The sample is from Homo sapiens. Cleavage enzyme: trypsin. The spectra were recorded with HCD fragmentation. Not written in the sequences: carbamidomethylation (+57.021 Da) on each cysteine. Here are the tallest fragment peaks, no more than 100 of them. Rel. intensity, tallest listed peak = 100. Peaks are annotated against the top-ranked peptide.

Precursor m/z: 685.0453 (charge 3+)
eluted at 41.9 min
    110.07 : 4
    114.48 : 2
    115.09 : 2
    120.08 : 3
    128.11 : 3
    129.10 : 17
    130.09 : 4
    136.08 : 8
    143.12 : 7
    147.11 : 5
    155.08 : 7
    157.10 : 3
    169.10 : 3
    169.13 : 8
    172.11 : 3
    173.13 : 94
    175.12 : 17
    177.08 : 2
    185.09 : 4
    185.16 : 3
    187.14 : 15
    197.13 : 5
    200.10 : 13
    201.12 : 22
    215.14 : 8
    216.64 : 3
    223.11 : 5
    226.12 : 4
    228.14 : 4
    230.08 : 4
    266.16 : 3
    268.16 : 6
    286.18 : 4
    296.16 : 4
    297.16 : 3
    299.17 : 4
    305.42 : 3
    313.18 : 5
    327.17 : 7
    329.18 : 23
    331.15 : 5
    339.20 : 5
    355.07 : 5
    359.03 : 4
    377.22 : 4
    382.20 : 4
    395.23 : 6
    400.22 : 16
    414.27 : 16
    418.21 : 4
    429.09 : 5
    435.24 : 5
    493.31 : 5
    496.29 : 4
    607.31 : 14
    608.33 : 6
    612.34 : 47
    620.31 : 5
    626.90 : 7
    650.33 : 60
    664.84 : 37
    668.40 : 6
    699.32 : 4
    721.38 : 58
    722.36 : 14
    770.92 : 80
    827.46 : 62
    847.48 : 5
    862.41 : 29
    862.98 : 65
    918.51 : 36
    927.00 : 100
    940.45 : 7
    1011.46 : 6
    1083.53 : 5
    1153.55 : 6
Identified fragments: y1 +R 175.12 | y3 +PY 435.24 | y5 +TN 650.33 | y7 +PD 862.41 | y11 2+ 664.84 | y12 2+ +L 721.38 | y13 2+ +V 770.92 | y14 2+ +L 827.46 | y15 2+ +A 862.98 | y16 2+ +Q 927.00 | b2 +TV 201.12 | b3 +Q 329.18 | b4 +A 400.22 | y3-NH3 418.21 | y10-H2O 2+ 607.31 | a2 173.13 | int VP-CO 169.13 | int QA-CO 172.11 | int VP 197.13 | int QA 200.10 | int VQ 228.14 | int VQA 299.17 | int QAL 313.18 | Y immonium 136.08
Suggested sequence: TVQALVLPRNVPDTNPYR
Reliability: 99%
Modifications: none
Calculated monoisotopic mass: 2052.1116 Da
Mass error: +1.2 ppm
Cleavages seen: 10 of 17
Species: Homo sapiens
Order not shown by the fragments: T1-V2, P8-V11, P12-D13, T14-N15, P16-Y17